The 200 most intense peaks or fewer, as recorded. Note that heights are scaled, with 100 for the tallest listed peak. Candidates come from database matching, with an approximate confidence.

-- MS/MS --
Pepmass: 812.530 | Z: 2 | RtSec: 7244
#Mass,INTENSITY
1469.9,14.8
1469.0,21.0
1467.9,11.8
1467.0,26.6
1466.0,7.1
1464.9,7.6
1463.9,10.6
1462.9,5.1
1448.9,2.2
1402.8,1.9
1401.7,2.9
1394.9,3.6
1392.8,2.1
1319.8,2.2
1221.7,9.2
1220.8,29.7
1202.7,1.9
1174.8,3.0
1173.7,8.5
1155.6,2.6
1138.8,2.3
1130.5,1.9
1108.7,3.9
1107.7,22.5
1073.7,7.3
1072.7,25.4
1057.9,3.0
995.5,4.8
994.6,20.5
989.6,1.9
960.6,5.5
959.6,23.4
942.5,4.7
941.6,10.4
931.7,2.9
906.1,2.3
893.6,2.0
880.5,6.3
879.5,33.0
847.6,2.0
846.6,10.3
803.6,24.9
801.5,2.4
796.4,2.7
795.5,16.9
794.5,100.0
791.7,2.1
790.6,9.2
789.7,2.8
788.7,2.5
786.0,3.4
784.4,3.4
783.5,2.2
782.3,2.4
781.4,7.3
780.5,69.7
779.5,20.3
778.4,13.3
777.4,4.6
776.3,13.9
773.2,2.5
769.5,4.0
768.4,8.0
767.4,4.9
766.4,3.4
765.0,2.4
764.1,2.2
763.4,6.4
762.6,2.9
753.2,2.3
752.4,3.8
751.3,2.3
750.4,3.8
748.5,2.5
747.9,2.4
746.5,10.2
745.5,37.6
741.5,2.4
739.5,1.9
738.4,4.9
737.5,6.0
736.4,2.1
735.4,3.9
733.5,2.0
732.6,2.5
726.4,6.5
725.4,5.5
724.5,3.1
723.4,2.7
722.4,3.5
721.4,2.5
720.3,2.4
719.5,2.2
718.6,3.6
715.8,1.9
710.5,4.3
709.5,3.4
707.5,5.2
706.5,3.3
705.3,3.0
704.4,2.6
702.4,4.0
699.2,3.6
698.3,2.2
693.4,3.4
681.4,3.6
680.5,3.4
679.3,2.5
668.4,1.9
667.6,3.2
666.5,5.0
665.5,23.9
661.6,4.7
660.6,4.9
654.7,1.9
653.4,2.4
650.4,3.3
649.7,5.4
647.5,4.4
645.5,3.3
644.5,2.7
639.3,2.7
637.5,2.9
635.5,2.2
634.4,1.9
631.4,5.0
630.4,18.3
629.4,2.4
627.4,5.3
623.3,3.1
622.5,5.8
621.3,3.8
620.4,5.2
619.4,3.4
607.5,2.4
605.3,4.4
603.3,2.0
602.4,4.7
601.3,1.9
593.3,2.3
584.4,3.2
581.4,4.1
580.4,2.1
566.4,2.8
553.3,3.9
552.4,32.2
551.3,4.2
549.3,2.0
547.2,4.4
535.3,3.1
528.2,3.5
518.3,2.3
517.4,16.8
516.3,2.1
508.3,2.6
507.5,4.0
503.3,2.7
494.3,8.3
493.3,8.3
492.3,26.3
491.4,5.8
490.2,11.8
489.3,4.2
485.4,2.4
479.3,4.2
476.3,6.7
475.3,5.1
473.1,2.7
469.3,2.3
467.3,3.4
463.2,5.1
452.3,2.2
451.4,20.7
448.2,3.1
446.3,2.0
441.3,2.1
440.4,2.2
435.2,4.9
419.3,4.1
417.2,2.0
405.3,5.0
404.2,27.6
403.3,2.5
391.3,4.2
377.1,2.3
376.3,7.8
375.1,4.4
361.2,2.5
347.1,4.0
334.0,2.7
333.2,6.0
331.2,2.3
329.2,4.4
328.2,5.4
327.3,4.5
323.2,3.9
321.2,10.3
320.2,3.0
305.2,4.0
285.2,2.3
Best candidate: (tmtpro)-VIIDTLITK(tmtpro)
Confidence in the match: 0.99
Other candidates: none found
Mods: a TMTpro tag on the N-terminus and a TMTpro tag on K9 | Molecular formula: C63[13C]14H136N12[15N]4O20 | Monoisotopic mass: 1623.0468 Da | Share of listed intensity explained: 36% | Backbone bonds with an ion: 8 of 8 | From protein: Transcription intermediary factor 1-alpha (TRIM24, O15164) | Protein positions: 268-276 | Taxon: Homo sapiens
Fragment assignments:
- 745.5: b4
- 879.5: y5
- 552.4: y2
- 1220.8: y8
- 404.2: b1
- 1072.7: b7
- 803.6: precursor-H2O 2+
- 665.5: y3
- 959.6: b6
- 1107.7: y7
- 451.4: y1
- 994.6: y6
- 630.4: b3
- 517.4: b2
- 778.4: y4
- 941.6: b6-H2O
- 846.6: b5
- 746.5: b4 M+1
- 1221.7: y8 M+1
- 1173.7: b8
- 376.3: a1
- 1073.7: b7 M+1
- 880.5: y5 M+1
- 960.6: b6 M+1
- 666.5: y3 M+1
- 405.3: b1 M+1
- 631.4: b3 M+1
- 995.5: y6 M+1
- 942.5: b6-H2O M+1
- 489.3: a2
- 553.3: y2 M+1
- 1108.7: y7 M+1
- 1174.8: b8 M+1
- 518.3: b2 M+1
- 452.3: y1 M+1
- 847.6: b5 M+1

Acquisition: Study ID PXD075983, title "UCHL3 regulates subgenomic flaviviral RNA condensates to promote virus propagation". The sample analysed here came from Homo sapiens. Sample details: strain: HEK293; material: streptavidin pulldown of cell lysate; extract: biotinylated proteins (BASU proximity labelling, streptavidin enrichment); mixed conditions: ZIKV sfRNA-BoxB or control RNA motif, Zika virus or mock infection. The sample was digested using trypsin. Note that the data were acquired on Q Exactive HF with CID fragmentation. Fragments were measured at unit resolution, so match them within 0.5 m/z.